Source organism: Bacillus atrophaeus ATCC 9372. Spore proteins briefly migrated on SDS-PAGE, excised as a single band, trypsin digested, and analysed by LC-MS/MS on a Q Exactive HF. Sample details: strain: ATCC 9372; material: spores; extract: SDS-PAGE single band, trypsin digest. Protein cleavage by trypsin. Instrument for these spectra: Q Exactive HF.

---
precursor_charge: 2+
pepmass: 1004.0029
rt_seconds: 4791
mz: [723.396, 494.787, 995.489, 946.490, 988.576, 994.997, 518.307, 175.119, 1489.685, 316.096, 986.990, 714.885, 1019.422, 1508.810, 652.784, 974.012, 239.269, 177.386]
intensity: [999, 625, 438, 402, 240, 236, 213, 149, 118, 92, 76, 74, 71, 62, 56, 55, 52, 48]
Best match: DMSIDGITADGKREPVFR
Estimated confidence: probable, 90%
Molecular formula: C85H139N25O29S; Monoisotopic mass: 2005.9891 Da; Bond coverage: 5 of 17; Precursor neutral mass: 2005.991 Da
Annotation: 175.119 is y1 | 316.096 is b3-H2O | 518.307 is y4 | 714.885 is y13-NH3++ | 723.396 is y13++ | 946.490 is y17++ | 988.576 is y8 | 994.997 is precursor-H2O++ | 995.489 is precursor-NH3++ | 1019.422 is b10 | 1489.685 is b14